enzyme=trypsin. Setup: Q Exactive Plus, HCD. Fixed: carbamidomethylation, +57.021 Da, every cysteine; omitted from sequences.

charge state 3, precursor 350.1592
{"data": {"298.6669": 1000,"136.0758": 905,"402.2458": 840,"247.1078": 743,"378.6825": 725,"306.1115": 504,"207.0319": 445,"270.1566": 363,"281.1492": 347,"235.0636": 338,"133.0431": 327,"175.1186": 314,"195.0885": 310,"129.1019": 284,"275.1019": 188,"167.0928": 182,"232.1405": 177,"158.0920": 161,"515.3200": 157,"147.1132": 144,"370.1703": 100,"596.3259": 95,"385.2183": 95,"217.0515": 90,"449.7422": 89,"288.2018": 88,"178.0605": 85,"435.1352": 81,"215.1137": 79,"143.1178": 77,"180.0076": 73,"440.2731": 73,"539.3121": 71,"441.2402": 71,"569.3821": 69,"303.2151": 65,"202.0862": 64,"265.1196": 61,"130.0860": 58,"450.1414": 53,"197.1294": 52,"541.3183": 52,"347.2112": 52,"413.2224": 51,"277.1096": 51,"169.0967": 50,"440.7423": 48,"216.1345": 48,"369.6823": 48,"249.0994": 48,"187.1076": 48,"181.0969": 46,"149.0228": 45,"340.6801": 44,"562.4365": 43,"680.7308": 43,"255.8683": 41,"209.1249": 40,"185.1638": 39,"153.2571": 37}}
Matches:
1) EYCGHGIGR (high)
Monoisotopic mass: 1047.4556 Da; Share of listed intensity explained: 55%; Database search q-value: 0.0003
Labelled peaks: 175.1186 -> y1, 232.1405 -> y2, 402.2458 -> y4, 270.1566 -> y5++, 596.3259 -> y6, 298.6669 -> y6++, 378.6825 -> y7++, 158.0920 -> y1-NH3, 215.1137 -> y2-NH3, 385.2183 -> y4-NH3, 370.1703 -> y7-NH3++, 275.1019 -> b2-H2O, 435.1352 -> b3-H2O, 265.1196 -> a2, 167.0928 -> int. GH-CO, 195.0885 -> int. GH, 133.0431 -> Imm-C(cam), 136.0758 -> Imm-Y